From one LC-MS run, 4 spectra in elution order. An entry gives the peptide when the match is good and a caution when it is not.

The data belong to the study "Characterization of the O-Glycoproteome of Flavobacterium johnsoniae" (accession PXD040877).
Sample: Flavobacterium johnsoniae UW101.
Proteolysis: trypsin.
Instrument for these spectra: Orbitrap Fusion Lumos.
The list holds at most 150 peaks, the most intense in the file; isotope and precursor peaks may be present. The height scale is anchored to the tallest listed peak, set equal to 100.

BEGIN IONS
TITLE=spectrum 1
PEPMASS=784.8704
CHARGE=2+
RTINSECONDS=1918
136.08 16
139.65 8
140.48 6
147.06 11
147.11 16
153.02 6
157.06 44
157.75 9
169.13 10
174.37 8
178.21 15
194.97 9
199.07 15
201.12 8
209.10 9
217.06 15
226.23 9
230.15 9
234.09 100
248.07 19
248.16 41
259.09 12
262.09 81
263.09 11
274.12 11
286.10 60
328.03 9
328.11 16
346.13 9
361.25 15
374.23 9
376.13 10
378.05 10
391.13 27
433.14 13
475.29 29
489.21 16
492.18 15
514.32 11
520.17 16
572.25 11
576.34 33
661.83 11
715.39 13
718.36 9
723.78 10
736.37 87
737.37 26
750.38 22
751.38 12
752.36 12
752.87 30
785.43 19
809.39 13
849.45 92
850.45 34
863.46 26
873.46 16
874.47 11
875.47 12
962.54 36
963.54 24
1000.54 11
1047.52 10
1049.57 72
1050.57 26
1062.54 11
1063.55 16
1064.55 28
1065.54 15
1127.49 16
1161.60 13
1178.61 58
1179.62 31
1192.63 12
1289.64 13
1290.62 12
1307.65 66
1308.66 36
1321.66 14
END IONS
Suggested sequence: SC[+71.0371]EESLIC[+57.0215]TNLTK (75%)
Labelled peaks: 147.11 y1 | 201.12 internal-SL | 230.15 y2-18 | 234.09 a2 | 248.16 y2 | 259.09 internal-EE | 262.09 b2 | 263.09 b2 isotope | 328.11 internal-EES-18 | 346.13 internal-EES | 361.25 y3 | 376.13 internal-C[+57.0215]TN | 391.13 b3 | 433.14 internal-C[+71.0371]EE | 475.29 y4 | 489.21 internal-IC[+57.0215]TN | 492.18 a4 | 520.17 b4 | 576.34 y5 | 718.36 y6-18 | 736.37 y6 | 737.37 y6 isotope | 849.45 y7 | 850.45 y7 isotope | 962.54 y8 | 963.54 y8 isotope | 1049.57 y9 | 1050.57 y9 isotope | 1178.61 y10 | 1179.62 y10 isotope | 1289.64 y11-18 | 1290.62 y11-17 | 1307.65 y11 | 1308.66 y11 isotope

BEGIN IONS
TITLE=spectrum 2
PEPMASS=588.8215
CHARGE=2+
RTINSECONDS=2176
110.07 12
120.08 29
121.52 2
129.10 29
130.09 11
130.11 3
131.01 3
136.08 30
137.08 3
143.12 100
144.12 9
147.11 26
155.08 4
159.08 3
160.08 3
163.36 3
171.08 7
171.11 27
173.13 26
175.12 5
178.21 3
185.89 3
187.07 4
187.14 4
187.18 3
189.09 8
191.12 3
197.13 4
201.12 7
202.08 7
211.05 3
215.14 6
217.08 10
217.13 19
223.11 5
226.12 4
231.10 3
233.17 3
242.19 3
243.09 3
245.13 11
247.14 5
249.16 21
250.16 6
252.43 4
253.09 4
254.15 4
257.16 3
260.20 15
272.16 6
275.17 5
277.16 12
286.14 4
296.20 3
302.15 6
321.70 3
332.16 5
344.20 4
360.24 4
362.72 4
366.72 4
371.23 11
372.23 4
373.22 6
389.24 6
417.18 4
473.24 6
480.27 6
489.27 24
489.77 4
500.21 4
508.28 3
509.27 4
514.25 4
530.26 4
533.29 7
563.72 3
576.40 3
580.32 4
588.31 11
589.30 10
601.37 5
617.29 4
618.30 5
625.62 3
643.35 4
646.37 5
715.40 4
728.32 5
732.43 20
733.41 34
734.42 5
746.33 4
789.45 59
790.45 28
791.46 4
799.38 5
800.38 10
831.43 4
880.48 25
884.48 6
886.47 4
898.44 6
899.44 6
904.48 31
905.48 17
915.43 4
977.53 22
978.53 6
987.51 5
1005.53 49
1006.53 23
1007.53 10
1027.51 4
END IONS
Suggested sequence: GITDGPFVEIK with an M+1 precursor (99%)
Modified residues: none | Monoisotopic mass: 1174.6234 Da | Bonds covered: 7 of 10 | Protein: DGPFAETKE family protein (Fjoh_0273, A5FNB4) | Order not shown by the fragments: G1-I2, P6-V8
Labelled peaks: 120.08 Imm-F | 129.10 y1-18 | 130.09 y1-17 | 130.11 y1-18 isotope | 143.12 a2 | 144.12 a2 isotope | 147.11 y1 | 155.08 internal-GP | 171.11 b2 | 187.14 internal-IT-28 | 189.09 internal-TD-28 | 197.13 internal-IT-18 | 215.14 internal-IT | 217.08 internal-TD | 217.13 internal-PF-28 | 242.19 y2-18 | 245.13 internal-PF | 247.14 internal-FV | 254.15 b3-18 | 260.20 y2 | 272.16 b3 | 302.15 internal-GPF | 344.20 internal-PFV | 366.72 y6^2 | 371.23 y3-18 | 372.23 y3-18 isotope | 389.24 y3 | 417.18 internal-DGPF | 473.24 internal-PFVE | 489.27 internal-FVEI | 715.40 y6-17 | 732.43 y6 | 789.45 y7 | 790.45 y7 isotope | 791.46 y7 2nd isotope | 886.47 y8-18 | 898.44 b9-18 | 899.44 b9-18 isotope | 904.48 y8 | 905.48 y8 isotope | 987.51 y9-18 | 1005.53 y9 | 1006.53 y9 isotope | 1007.53 y9 2nd isotope

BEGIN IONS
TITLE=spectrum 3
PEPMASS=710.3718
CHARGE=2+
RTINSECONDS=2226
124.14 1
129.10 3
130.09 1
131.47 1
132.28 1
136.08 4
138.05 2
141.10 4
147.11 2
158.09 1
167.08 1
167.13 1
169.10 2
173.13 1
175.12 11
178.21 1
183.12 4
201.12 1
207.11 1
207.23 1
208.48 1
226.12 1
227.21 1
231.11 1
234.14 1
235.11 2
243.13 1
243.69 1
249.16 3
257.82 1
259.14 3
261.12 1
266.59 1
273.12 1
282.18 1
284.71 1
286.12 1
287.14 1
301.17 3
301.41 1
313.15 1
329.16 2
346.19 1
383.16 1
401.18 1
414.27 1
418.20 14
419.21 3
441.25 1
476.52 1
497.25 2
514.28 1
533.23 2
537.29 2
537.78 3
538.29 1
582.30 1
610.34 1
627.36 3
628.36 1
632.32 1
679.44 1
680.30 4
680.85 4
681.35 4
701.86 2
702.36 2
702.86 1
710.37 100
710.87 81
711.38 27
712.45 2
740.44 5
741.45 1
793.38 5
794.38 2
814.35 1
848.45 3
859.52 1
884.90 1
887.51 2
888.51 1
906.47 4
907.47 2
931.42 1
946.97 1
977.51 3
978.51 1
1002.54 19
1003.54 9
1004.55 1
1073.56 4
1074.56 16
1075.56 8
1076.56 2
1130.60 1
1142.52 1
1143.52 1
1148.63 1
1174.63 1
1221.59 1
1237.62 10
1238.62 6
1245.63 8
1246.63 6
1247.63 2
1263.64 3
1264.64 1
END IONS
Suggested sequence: [+26.0157]-RYPAIIFDQDR (90%)
Modified residues: an acetaldehyde adduct on the N-terminus | Monoisotopic mass: 1418.7306 Da | Bonds covered: 10 of 10 | Protein: Probable ATP-binding protein YbiT (Fjoh_4550, A5FB71) | Order not shown by the fragments: none
Labelled peaks: 136.08 Imm-Y | 141.10 internal-PA-28 | 158.09 y1-17 | 169.10 internal-PA | 175.12 y1 | 183.12 b1 | 273.12 y2-17 | 282.18 internal-PAI | 329.16 b2-17 | 346.19 b2 | 401.18 y3-17 | 418.20 y3 | 419.21 y3 isotope | 497.25 b4-17 | 514.28 b4 | 533.23 y4 | 537.78 y9^2 | 538.29 y9^2 isotope | 610.34 b5-17 | 627.36 b5 | 628.36 b5 isotope | 680.30 y5 | 701.86 p-17^2 | 702.36 p-17^2 isotope | 702.86 p-17^2 2nd isotope | 710.37 p^2 | 710.87 p^2 isotope | 711.38 p^2 2nd isotope | 712.45 a6 | 740.44 b6 | 741.45 b6 isotope | 793.38 y6 | 794.38 y6 isotope | 859.52 a7 | 887.51 b7 | 888.51 b7 isotope | 906.47 y7 | 907.47 y7 isotope | 977.51 y8 | 978.51 y8 isotope | 1002.54 b8 | 1003.54 b8 isotope | 1004.55 b8 2nd isotope | 1074.56 y9 | 1075.56 y9 isotope | 1076.56 y9 2nd isotope | 1130.60 b9 | 1237.62 y10 | 1238.62 y10 isotope | 1245.63 b10 | 1246.63 b10 isotope | 1247.63 b10 2nd isotope

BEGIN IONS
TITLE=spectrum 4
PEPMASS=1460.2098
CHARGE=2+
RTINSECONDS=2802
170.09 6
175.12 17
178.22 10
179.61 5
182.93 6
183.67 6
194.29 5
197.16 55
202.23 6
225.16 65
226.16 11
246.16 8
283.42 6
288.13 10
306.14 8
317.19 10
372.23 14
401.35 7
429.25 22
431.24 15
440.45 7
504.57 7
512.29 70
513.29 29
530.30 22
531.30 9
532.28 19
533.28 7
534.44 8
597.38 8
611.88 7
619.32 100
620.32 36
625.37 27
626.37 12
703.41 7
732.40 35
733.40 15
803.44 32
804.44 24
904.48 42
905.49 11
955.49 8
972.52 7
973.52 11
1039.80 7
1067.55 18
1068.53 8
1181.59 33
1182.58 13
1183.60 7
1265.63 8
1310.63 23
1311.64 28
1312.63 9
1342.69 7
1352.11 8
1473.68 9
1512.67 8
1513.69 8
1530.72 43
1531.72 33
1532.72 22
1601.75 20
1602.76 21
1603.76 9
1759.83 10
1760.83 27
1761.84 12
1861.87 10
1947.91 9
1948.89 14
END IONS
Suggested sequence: [+26.0157]-VVFGTINNTSTGTAGYENYTAISTNAAR (90%)
Modified residues: an acetaldehyde adduct on the N-terminus | Monoisotopic mass: 2918.4046 Da | Bonds covered: 21 of 27 | Protein: Peptidase family M4, thermolysin (Fjoh_0886, A5FLJ5) | Order not shown by the fragments: V1-V2, I6-T9, S10-T11, G12-T13
Labelled peaks: 175.12 y1 | 197.16 a2 | 225.16 b2 | 226.16 b2 isotope | 246.16 y2 | 288.13 internal-FGT-18 | 306.14 internal-FGT | 317.19 y3 | 372.23 b3 | 429.25 b4 | 431.24 y4 | 512.29 b5-18 | 513.29 b5-18 isotope | 530.30 b5 | 531.30 b5 isotope | 532.28 y5 | 619.32 y6 | 620.32 y6 isotope | 625.37 b6-18 | 626.37 b6-18 isotope | 732.40 y7 | 733.40 y7 isotope | 803.44 y8 | 804.44 y8 isotope | 904.48 y9 | 905.49 y9 isotope | 955.49 b9-17 | 972.52 b9 | 1067.55 y10 | 1181.59 y11 | 1310.63 y12 | 1311.64 y12 isotope | 1312.63 y12 2nd isotope | 1473.68 y13 | 1513.69 y14-17 | 1530.72 y14 | 1531.72 y14 isotope | 1532.72 y14 2nd isotope | 1601.75 y15 | 1602.76 y15 isotope | 1603.76 y15 2nd isotope | 1759.83 y17 | 1947.91 y19